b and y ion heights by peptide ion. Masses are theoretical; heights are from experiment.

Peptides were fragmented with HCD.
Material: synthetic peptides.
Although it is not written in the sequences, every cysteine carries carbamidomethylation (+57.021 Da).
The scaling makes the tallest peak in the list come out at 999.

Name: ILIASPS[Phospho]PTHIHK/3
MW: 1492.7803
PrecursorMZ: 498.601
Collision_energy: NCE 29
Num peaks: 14
147.113 290 y1
227.175 999 b2
284.172 190 y2
340.259 70 b3
366.711 90 y6²⁺
397.256 70 y3
498.737 659 y8²⁺
534.315 70 y4
542.253 330 y9²⁺
577.771 110 y10²⁺
634.313 210 y11²⁺
732.415 280 y6
996.466 150 y8
1083.498 70 y9

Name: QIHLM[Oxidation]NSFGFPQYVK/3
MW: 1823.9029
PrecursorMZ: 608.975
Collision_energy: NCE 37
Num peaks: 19
147.113 180 y1
242.150 20 b2
246.181 80 y2
317.682 190 y5²⁺
320.168 30 b5²⁺
377.189 40 b6²⁺
379.209 200 b3
409.245 360 y3
420.705 40 b7²⁺
492.293 100 b4
537.303 80 y4
634.356 999 y5
639.328 110 b5
753.371 90 b6
781.424 70 y6
838.446 330 y7
840.403 120 b7
985.514 90 y8
1044.493 40 b9

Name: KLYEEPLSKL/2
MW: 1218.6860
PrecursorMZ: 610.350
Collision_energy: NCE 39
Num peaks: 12
242.186 307 b2
260.197 922 y2
347.229 845 y3
405.250 231 b3
460.313 77 y4
534.292 154 b4
557.366 999 y5
663.335 538 b5
760.388 77 b6
873.472 154 b7
960.504 154 b8
978.514 231 y8

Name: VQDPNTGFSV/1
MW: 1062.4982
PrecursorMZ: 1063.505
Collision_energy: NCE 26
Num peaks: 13
228.134 20 b2
343.161 90 b3
440.214 10 b4
510.256 70 y5
554.257 110 b5
624.299 40 y6
655.305 270 b6
712.326 190 b7
721.352 999 y7
836.378 380 y8
859.394 539 b8
946.427 180 b9
964.437 30 y9